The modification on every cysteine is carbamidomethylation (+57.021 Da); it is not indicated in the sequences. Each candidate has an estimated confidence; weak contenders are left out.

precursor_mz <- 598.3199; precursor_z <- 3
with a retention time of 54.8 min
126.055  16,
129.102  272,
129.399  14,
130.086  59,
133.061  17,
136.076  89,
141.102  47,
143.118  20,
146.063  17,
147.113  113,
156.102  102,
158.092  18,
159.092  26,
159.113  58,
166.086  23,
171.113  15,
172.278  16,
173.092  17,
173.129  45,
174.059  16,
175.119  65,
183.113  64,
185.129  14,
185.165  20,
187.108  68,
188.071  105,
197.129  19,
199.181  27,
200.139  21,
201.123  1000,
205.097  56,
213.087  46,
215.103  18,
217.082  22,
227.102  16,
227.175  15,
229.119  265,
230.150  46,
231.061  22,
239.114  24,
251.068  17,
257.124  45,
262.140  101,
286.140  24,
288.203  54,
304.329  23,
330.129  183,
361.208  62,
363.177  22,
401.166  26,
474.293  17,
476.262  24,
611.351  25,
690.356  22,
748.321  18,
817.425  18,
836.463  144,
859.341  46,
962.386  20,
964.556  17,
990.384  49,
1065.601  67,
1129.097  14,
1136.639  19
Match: DIVDDVATKPQHIVDK
Confidence: secure, 99%
Other candidates: n/a
Modifications: none
Monoisotopic mass: 1791.9367 Da
Explained intensity: 67%
Backbone bonds with an ion: 10 of 15
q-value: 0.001
Neutral mass: 1791.938 Da
Stretches of unproven order: D1-I2, V3-V6, P10-Q11
Peak annotations: 147.113 = y1, 262.140 = y2, 361.208 = y3, 474.293 = y4, 611.351 = y5, 836.463 = y7, 964.556 = y8, 1065.601 = y9, 1136.639 = y10, 229.119 = b2, 129.102 = y1-H2O, 130.086 = y1-NH3, 201.123 = a2, 143.118 = int. VA-CO, 171.113 = int. VA, 173.092 = int. AT, 187.108 = int. VD-CO, 215.103 = int. VD, 230.150 = int. TK, 231.061 = int. DD, 286.140 = int. DVA, 330.129 = int. VDD, 363.177 = int. PQH, 401.166 = int. DDVA, 476.262 = int. PQHI, 690.356 = int. PQHIVD

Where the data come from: Proteins were digested with trypsin. The experiment used Q Exactive as its mass spectrometer.